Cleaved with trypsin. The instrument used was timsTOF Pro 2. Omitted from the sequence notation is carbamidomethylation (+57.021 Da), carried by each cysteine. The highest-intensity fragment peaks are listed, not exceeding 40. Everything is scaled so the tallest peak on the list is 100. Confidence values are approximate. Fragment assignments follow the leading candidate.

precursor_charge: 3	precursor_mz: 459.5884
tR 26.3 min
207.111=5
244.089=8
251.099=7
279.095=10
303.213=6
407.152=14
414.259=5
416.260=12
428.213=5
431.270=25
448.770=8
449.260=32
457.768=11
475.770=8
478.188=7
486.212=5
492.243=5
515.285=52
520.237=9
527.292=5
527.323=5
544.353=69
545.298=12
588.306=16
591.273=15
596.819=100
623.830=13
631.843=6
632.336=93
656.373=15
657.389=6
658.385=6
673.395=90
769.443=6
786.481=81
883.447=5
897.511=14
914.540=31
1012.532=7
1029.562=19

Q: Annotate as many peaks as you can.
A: y2 +RK at 303.213, y3 +Q at 431.270, y4 +L at 544.353, y5 +E at 673.395, y6 +L at 786.481, y7 +Q at 914.540, y7^2+ at 457.768, y8 +D at 1029.562, y8^2+ at 515.285, y9^2+ +Y at 596.819, y10^2+ +A at 632.336, b5 at 591.273, y4-17 at 527.323, y5-17 at 656.373, y7-17 at 897.511, y7-18^2+ at 448.770, y7-17^2+ at 449.260, y8-17 at 1012.532, y9-17^2+ at 588.306, internal DQ at 244.089, internal YD-28 at 251.099, internal YD at 279.095, internal YDQ at 407.152, internal AYDQ at 478.188, internal YDQL at 520.237, internal ELQR at 527.292

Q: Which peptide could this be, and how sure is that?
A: LAYDQLELQRK, probability 99%

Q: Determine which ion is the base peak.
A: m/z 596.819 is labelled y9^2+, which refers to the last 9 residues (YDQLELQRK), charge 2+.

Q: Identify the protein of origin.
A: Tapemeasure protein (22, Q9B099), residues 670 to 680.